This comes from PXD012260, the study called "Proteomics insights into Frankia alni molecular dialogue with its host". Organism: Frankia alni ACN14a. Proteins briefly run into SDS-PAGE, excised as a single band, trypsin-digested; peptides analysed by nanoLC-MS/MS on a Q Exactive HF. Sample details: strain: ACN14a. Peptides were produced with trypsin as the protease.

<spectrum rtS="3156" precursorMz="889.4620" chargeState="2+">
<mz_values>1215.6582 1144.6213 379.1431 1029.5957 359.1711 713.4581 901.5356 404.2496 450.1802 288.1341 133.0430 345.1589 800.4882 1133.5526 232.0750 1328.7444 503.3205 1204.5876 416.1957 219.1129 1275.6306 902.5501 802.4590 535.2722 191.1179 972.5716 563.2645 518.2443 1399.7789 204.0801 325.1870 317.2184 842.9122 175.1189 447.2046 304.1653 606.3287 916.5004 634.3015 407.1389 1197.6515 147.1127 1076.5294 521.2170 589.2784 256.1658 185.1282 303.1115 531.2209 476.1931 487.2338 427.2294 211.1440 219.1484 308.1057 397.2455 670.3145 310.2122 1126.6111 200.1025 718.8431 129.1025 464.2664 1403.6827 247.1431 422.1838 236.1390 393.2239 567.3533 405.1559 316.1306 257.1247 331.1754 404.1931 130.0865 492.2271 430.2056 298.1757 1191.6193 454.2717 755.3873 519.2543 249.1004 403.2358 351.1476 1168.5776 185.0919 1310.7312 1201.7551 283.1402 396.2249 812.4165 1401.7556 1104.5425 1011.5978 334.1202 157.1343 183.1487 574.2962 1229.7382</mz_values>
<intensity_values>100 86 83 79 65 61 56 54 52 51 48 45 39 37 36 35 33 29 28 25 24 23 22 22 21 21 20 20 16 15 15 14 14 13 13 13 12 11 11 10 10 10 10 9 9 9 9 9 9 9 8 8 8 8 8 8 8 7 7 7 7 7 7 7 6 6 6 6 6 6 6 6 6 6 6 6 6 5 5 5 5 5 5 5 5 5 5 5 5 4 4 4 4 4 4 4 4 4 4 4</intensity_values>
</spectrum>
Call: AFC[Carbamidomethyl]ALADGATSPIVSGIK (99%)
Mods: carbamidomethylation on C3
Calculated monoisotopic mass: 1776.9080 Da
Mass error: +0.8 ppm
Intensity explained: 65%
Bond coverage: 14 of 17
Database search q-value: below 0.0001
Protein: NADH-quinone oxidoreductase subunit F (nuoF, Q0RRW3)
Organism: Frankia alni
Stretches of unproven order: A1-F2, P12-I13, G16-I17
Peak annotations:
y1-H2O 129.1025
y1-NH3 130.0865
C(cam) immonium 133.0430
y1 147.1127
int(AL-CO) 157.1343
int(PI-CO) 183.1487
int(SP) 185.0919
int(AL) 185.1282
a2 191.1179
int(C[Carbamidomethyl]A-CO) 204.0801
int(PI) 211.1440
b2 219.1129
int(C[Carbamidomethyl]A) 232.0750
int(ALA) 256.1658
int(SPI) 298.1757
int(FC[Carbamidomethyl]) 308.1057
int(PIV) 310.2122
y3 317.2184
int(C[Carbamidomethyl]AL) 345.1589
a3 351.1476
b3 379.1431
int(SPIV) 397.2455
y4 404.2496
int(C[Carbamidomethyl]ALA) 416.1957
a4 422.1838
b4 450.1802
int(FC[Carbamidomethyl]AL) 492.2271
y5 503.3205
a5 535.2722
b5 563.2645
int(PIVSGI) 567.3533
b6 634.3015
y7 713.4581
y8 800.4882
y9 901.5356
y10 972.5716
y11 1029.5957
y12-H2O 1126.6111
y12 1144.6213
y13-H2O 1197.6515
y13 1215.6582
y14-H2O 1310.7312
y14 1328.7444
y15 1399.7789